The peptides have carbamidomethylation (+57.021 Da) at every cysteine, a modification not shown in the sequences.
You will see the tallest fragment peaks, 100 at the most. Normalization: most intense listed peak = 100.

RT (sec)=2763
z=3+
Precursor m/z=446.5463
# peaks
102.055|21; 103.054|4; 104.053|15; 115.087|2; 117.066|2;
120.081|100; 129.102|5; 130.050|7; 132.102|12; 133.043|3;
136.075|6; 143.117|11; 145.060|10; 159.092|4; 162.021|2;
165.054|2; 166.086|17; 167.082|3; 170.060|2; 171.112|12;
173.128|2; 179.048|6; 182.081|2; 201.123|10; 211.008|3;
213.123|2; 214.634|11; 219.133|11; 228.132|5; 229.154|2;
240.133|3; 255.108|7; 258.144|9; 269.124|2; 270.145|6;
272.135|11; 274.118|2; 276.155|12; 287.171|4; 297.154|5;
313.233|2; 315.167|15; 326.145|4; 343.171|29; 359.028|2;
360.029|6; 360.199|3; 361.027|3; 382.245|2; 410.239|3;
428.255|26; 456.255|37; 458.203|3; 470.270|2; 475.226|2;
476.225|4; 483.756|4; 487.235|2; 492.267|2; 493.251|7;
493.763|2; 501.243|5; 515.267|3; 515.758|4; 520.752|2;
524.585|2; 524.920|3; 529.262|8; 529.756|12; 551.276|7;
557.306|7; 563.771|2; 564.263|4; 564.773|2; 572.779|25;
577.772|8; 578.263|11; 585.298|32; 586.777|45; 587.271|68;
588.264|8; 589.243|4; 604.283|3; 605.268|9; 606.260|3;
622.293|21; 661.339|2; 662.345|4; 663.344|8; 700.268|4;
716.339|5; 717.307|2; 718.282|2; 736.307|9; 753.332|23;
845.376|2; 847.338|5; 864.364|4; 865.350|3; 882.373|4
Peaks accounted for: 102.055 is immonium E; 104.053 is immonium M; 120.081 is immonium F; 166.086 is y1; 255.108 is b2-NH3; 272.135 is b2; 326.145 is b3-NH3; 343.171 is b3; 456.255 is b4; 470.270 is int(RAIE); 476.225 is y4-NH3; 493.251 is y4; 501.243 is b8++; 520.752 is b9-H2O++; 529.756 is b9++; 557.306 is a5; 577.772 is b10-H2O++; 578.263 is b10-NH3++; 585.298 is b5; 586.777 is b10++; 604.283 is y5-H2O; 605.268 is y5-NH3; 622.293 is y5; 716.339 is b6; 736.307 is y6-NH3; 753.332 is y6; 845.376 is b7; 864.364 is y7-H2O; 865.350 is y7-NH3; 882.373 is y7
Proposed peptide: DRAIEMERGNF (0.99)
Mods: none
Precursor error: -1.7 ppm
Bond coverage: 9 of 10
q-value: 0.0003
Protein: Heterogeneous nuclear ribonucleoprotein M (HNRNPM, P52272)
Organism: Homo sapiens
Observed mass: 1336.617 Da
Order not shown by the fragments: D1-R2

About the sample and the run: This one is from Homo sapiens. The protease here was chymotrypsin. How were the spectra acquired? On Q Exactive Plus, using HCD.